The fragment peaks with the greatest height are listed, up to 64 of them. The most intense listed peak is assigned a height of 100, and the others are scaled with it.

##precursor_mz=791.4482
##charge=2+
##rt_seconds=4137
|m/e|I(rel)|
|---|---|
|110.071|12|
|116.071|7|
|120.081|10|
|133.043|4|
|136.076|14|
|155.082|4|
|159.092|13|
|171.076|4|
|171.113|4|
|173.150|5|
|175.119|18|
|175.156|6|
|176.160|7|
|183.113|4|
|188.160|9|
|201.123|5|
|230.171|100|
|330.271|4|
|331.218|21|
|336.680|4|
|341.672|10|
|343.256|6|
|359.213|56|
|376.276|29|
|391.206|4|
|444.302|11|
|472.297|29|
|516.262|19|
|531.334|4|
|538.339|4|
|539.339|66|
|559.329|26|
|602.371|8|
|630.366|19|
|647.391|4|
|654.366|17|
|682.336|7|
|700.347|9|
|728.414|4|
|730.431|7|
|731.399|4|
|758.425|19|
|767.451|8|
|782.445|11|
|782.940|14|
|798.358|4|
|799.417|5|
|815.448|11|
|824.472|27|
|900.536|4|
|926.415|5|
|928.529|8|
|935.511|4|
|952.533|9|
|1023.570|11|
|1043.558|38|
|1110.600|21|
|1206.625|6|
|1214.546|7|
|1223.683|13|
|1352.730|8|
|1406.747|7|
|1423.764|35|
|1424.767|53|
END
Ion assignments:
376.276 y1
539.339 y2
654.366 y3
767.451 y4
824.472 y5
952.533 y6
1023.570 y7
1110.600 y8
1223.683 y9
359.213 b1
472.297 b2
559.329 b3
630.366 b4
758.425 b5
815.448 b6
928.529 b7
1043.558 b8
1206.625 b9
935.511 y6-NH3
331.218 a1
444.302 a2
531.334 a3
602.371 a4
730.431 a5
900.536 a7
782.445 prec-H2O++
782.940 prec-NH3++
171.113 int(GL)
183.113 int(LS-H2O)
201.123 int(LS)
136.076 imm Y
230.171 cleaved tag
Best match: [TMT6plex]-ELSAQGLDYK[TMT6plex]
Conf.: 0.99
PTMs: a TMT 6/10/11-plex tag on the N-terminus and a TMT 6/10/11-plex tag on K10; Mass error: +0.2 ppm; Share of listed intensity explained: 67%; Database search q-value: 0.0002; Measured neutral mass: 1580.882 Da; Order taken from the database: none

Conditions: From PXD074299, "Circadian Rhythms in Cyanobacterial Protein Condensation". The sample is from Synechococcus elongatus PCC 7942 = FACHB-805. Pellet and supernatant proteins chloroform-methanol extracted, trypsin digested, TMT labelled and fractionated; nano C18 Reprosil column, 180 min ACN gradient, Orbitrap Fusion Lumos DDA top20 HCD. Experimental condition: strain: PCC 7942; time: dawn; extract: soluble supernatant fraction. The protein sample was treated with trypsin for digestion. Recorded with HCD fragmentation (instrument: Orbitrap Fusion Lumos).